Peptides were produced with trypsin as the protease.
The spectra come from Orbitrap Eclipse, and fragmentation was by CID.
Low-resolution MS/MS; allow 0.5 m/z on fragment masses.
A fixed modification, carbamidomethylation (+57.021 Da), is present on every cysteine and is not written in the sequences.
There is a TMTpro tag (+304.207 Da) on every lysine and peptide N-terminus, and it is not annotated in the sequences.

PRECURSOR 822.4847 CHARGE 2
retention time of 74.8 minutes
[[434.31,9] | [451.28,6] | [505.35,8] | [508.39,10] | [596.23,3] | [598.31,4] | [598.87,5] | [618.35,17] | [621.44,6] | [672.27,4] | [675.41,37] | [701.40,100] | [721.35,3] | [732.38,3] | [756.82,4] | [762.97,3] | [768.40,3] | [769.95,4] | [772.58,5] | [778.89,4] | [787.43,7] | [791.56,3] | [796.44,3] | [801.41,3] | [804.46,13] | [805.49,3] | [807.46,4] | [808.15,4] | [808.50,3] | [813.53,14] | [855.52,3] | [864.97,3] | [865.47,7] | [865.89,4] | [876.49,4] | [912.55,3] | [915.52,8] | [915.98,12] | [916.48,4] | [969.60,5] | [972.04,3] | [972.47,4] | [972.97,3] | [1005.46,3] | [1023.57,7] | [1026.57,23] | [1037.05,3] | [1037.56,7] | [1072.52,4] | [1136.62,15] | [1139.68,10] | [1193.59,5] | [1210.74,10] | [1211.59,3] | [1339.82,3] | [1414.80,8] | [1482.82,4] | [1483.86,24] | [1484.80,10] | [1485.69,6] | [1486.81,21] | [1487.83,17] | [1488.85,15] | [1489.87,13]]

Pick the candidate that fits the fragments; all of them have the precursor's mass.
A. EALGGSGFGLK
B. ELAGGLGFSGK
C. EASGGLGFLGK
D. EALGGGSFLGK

Answer D: EALGGGSFLGK.

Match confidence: secure, 99%
Peak labels: 434.31 (b1), 451.28 (y1), 505.35 (b2), 508.39 (y2), 618.35 (b3), 621.44 (y3), 675.41 (b4), 732.38 (b5), 768.40 (y4), 813.53 (precursor-H2O²⁺), 855.52 (y5), 876.49 (b7), 912.55 (y6), 969.60 (y7), 1005.46 (b8-H2O), 1023.57 (b8), 1026.57 (y8), 1136.62 (b9), 1139.68 (y9), 1193.59 (b10), 1210.74 (y10), 1211.59 (y10 iso1)